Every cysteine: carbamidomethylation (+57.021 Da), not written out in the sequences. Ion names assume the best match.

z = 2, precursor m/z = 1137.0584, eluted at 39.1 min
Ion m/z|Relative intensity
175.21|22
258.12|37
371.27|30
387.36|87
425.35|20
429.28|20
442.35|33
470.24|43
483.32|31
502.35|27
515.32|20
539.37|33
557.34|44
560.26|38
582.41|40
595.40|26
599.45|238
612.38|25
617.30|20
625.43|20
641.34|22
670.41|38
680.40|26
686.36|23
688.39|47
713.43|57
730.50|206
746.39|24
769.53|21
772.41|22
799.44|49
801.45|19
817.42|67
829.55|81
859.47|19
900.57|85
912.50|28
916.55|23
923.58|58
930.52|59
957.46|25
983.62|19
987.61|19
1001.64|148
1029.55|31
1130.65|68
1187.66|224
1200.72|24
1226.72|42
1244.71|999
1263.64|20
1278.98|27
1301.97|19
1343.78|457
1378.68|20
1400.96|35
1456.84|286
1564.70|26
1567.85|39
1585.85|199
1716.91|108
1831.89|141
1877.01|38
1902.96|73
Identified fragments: 175.21 = y1, 258.12 = b3, 371.27 = b4, 387.36 = y3, 442.35 = b5, 502.35 = y4, 539.37 = b6-H2O, 557.34 = b6, 582.41 = y5-NH3, 599.45 = y5, 670.41 = b7-H2O, 688.39 = b7, 713.43 = y6-NH3, 730.50 = y6, 799.44 = b8-H2O, 817.42 = b8, 829.55 = y7, 900.57 = y8, 912.50 = b9-H2O, 916.55 = y17++, 930.52 = b9, 983.62 = y9-H2O, 1001.64 = y9, 1029.55 = b10, 1130.65 = y10, 1187.66 = y11, 1226.72 = y12-H2O, 1244.71 = y12, 1343.78 = y13, 1456.84 = y14, 1567.85 = y15-H2O, 1585.85 = y15, 1716.91 = y16, 1831.89 = y17, 1902.96 = y18
Ranked matches:
* GAELADMELVGGETAVMPDVIR: confident
Calculated mass: 2272.1079 Da | Error: -2.5 ppm | Share of listed intensity explained: 85% | Measured neutral mass: 2272.102 Da | Order not fixed by the main ion series: G1-E3, V20-I21

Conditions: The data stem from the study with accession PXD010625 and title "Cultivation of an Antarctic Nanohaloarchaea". Proteolysis: trypsin. Mass spectrometer used: Orbitrap Fusion Lumos. MS2 resolution: low (0.5 m/z tolerance).